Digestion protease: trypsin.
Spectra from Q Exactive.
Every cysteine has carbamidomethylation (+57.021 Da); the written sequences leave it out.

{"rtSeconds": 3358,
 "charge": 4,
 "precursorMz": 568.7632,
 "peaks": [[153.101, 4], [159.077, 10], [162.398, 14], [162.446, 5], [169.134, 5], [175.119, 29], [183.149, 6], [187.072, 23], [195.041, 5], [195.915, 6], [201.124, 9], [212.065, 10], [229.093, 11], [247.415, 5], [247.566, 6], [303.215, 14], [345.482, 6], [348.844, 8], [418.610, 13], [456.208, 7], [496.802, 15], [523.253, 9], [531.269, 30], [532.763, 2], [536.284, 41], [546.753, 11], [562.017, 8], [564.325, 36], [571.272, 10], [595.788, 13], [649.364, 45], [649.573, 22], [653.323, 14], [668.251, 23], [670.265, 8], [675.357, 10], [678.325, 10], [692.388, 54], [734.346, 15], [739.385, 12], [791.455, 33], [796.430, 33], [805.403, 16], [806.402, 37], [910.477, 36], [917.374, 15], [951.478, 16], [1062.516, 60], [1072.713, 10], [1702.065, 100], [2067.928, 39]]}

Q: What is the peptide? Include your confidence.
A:
* ADETKDEQFEQCVQNFKR (prob. 99%)

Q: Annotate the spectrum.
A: {"159.077": "a2", "175.119": "y1", "187.072": "b2", "303.215": "y2", "564.325": "y4", "595.788": "y9-H2O(2+)", "675.357": "y5-NH3", "678.325": "y10(2+)", "692.388": "y5", "734.346": "y17(3+)", "791.455": "y6", "917.374": "b8", "951.478": "y7", "1062.516": "y8-NH3", "2067.928": "y16-H2O"}

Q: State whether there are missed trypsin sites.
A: It contains 2, located after K5 and K17.

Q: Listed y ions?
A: y1, y2, y4, y5, y6, y7, y10 and y17.

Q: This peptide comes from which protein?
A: Amphiphysin isoform X1 (amph, A0A6P6JS63, Carassius auratus), residues 31 to 48; the same sequence is also encoded elsewhere (other genes: 1).

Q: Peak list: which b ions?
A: b2 and b8.